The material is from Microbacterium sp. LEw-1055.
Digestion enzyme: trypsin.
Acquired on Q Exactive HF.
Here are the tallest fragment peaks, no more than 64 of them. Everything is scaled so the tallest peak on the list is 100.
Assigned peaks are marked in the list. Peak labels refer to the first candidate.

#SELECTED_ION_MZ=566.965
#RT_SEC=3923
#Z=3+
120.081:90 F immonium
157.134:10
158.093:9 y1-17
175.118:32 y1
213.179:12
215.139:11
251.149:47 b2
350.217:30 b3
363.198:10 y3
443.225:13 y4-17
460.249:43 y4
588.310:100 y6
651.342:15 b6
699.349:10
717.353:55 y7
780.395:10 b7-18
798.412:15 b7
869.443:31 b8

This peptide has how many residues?
It contains 16 residues.

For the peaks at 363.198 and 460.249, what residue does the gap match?
The match is proline (P): gap 97.051, residue mass 97.053.

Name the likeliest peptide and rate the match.
LHVVDSFAIEGAPSTR [secure, 99%]

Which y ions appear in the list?
y1, y3, y4, y6 and y7.

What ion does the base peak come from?
m/z 588.310 corresponds to y6, i.e. the last 6 residues (GAPSTR), charge 1+.

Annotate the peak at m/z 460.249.
At m/z 460.249 the ion is y4, which denotes the last 4 residues (PSTR), charge 1+.

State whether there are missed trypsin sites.
None were missed.